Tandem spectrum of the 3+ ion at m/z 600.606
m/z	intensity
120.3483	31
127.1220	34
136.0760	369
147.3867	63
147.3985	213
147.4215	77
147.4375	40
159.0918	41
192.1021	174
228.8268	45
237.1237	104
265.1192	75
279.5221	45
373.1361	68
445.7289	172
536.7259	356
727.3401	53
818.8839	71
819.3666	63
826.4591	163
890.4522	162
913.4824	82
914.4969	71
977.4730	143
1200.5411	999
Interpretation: YTEDQWSPM[+15.9949]NTAGRK
Conf.: probable, 90%
Chemical formula: C76H114N22O27S | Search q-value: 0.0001 | Neutral mass: 1798.796 Da | Residues the ladder does not order: E3-W6, P8-K15
Explained peaks: imm. Y 136.0760, imm. W 159.0918, a2 237.1237, b2 265.1192, internal EDQ 373.1361, y8++ 445.7289, y14++ 818.8839, y8-CH4SO 826.4591, y8 890.4522, y9-CH4SO 913.4824, y9 977.4730

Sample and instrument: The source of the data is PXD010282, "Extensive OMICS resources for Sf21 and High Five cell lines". Species in the dataset: Spodoptera frugiperda and Trichoplusia ni. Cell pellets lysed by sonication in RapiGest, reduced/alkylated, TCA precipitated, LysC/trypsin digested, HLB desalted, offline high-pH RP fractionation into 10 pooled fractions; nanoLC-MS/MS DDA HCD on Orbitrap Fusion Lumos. Proteolysis was carried out with trypsin. Charge deconvolution was applied to those fragments whose charge was readable.